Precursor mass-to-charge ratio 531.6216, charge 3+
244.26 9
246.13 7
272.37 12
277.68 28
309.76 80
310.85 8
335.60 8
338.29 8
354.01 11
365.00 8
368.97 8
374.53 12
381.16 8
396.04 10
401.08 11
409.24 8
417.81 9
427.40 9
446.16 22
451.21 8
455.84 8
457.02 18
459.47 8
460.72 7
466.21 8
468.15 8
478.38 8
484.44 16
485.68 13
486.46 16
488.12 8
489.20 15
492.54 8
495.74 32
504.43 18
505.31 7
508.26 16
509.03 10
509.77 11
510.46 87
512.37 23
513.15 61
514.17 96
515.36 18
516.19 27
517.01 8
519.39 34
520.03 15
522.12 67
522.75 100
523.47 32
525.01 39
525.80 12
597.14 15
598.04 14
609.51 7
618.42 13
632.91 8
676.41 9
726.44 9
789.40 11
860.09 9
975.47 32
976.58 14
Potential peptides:
  AAEKLYLADP[+15.9949]MKAR [50%]
  AAEKLYLADPM[+15.9949]KAR [45%]
Peak identities under the best match:
246.13: y2
618.42: y5
309.76: y5(2+)
459.47: y8(2+)
484.44: y12(3+)
508.26: y13(3+)
513.15: b5
676.41: b6
789.40: b7
975.47: b9
488.12: b9(2+) or y4-17
976.58: b9 iso1

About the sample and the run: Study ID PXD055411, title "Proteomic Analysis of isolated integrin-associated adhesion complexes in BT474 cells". The sample material stems from Homo sapiens. Conditions of this sample: strain: BT474; material: isolated integrin-associated adhesion complexes. Instrument = LTQ FT. Low-resolution MS/MS; allow 0.5 m/z on fragment masses.